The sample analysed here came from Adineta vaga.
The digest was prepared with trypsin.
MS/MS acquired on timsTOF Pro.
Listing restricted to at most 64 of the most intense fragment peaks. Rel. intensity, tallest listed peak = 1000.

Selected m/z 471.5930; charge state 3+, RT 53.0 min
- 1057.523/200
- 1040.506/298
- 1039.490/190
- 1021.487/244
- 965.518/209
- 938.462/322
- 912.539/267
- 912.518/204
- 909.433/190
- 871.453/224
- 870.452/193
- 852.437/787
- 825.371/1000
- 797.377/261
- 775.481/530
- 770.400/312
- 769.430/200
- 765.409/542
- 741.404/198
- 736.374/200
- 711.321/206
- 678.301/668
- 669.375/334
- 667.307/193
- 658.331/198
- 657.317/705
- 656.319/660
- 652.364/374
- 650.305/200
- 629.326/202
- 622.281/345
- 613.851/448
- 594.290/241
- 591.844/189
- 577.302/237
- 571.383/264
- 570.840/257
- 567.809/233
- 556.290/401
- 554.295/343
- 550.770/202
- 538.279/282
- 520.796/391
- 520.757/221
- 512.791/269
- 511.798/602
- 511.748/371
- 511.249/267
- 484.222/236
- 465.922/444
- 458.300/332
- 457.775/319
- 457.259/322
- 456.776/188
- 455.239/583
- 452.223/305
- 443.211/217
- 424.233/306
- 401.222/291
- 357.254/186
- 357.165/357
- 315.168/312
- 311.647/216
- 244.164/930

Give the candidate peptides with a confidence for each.
WSVQHGFITIPK - 99%

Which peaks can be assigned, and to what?
b7-NH3 825.37
y2 244.16
b6-NH3 678.30
y9-H2O 2+ 511.80
y7 775.48
y11 2+ 613.85
parent-NH3 3+ 465.92
y9 2+ 520.80
y4 458.30
b8-NH3 938.46
int(SVQ) 315.17
y8 912.54
y5 571.38
b4-NH3 484.22
b9-NH3 1039.49
y8 2+ 456.78
y3 357.25